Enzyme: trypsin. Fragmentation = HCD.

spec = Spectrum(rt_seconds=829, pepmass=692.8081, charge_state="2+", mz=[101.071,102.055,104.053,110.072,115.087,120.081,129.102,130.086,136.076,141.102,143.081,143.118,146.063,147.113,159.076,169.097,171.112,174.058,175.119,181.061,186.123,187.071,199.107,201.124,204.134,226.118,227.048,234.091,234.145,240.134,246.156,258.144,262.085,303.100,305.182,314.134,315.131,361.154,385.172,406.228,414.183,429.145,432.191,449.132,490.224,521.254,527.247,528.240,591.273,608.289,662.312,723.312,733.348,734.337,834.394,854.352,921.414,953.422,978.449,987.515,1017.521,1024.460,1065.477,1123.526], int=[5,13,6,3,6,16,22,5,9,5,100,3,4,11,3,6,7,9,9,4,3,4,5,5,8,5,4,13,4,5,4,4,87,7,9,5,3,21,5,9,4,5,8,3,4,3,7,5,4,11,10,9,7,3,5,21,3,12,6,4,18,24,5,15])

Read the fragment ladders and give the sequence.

The precursor sits at m/z 692.8081 with charge 2+, so the neutral mass is 1383.602 Da.

In the y series, reading runs from the C-terminus and begins at water plus a proton (19.018):
y1 147.113: +128.095 = K
y2 204.134: +57.021 = G
y3 305.182: +101.048 = T
y4 406.228: +101.046 = T
y5 521.254: +115.026 = D
y6 608.289: +87.035 = S
y7 723.312: +115.023 = D
y8 854.352: +131.040 = M
y9 953.422: +99.070 = V
y10 1024.460: +71.038 = A
y11 1123.526: +99.066 = V
Whole peptide (MH+) minus the last y ion: 261.08 = possibly C(+57.02) + T, or M(+15.99) + N

Start at 1.007 (a proton) and follow the b series from the N-terminus:
b2 262.085: +261.078 = possibly C(+57.02) + T, or M(+15.99) + N
b3 361.154: +99.069 = V
b4 432.191: +71.037 = A

Sequence with mass gaps: (261.078 Da)VAVMDSDTTGK.

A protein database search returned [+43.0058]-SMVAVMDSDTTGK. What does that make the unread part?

Gap 261.078 -> [+43.0058]-SM (261.078)
Its calculated mass is 1383.601 Da, and the precursor gives 1383.602.

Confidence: almost certain
Explained peaks: M immonium 104.053 | y(1)-H2O 129.102 | y(1)-NH3 130.086 | int(VA-CO) 143.118 | y(1) 147.113 | int(TG) 159.076 | int(VA) 171.112 | y(2)-H2O 186.123 | y(2) 204.134 | a(2) 234.091 | b(2) 262.085 | y(3) 305.182 | b(3) 361.154 | y(4) 406.228 | b(4)-H2O 414.183 | b(4) 432.191 | int(MDSD) 449.132 | y(5) 521.254 | y(6) 608.289 | y(7) 723.312 | y(8) 854.352 | y(9) 953.422 | y(10) 1024.460 | y(11) 1123.526